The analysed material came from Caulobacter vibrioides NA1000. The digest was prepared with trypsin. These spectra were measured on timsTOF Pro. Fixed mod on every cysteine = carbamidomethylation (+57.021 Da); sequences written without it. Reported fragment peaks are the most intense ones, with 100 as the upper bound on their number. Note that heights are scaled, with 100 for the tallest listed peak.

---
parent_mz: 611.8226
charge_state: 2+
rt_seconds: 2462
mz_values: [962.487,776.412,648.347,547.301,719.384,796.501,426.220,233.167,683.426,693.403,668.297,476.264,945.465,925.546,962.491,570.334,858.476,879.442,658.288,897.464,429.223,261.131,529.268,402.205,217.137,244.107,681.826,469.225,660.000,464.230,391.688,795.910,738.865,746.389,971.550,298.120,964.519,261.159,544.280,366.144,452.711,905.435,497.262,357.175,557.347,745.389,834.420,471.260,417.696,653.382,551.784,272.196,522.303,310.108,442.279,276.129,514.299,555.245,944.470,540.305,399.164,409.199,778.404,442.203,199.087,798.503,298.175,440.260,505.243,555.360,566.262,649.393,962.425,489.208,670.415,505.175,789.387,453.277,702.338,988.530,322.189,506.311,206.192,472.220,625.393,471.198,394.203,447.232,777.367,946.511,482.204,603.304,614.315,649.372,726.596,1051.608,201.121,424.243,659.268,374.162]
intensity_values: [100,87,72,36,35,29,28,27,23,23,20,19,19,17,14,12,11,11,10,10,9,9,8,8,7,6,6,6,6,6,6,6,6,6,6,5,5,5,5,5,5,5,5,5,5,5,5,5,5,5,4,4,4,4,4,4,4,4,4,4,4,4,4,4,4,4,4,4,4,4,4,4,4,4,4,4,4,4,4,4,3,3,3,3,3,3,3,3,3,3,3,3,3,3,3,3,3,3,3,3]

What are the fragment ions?
233.167 a2, 244.107 int. WG, 261.159 b2, 429.223 b3-H2O, 476.264 y4, 547.301 y5, 603.304 precursor-NH3²⁺, 648.347 y6, 719.384 y7, 776.412 y8, 944.470 y9-H2O, 945.465 y9-NH3, 962.487 y9

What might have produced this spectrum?
FIWGATAGMLR - 99%
Probably co-isolated: SPLEILQPLGR, charge 2, m/z 611.86; its peaks: 298.175 b3, 442.279 y4, 540.305 b5, 570.334 y5, 653.382 b6, 796.501 y7, 925.546 y8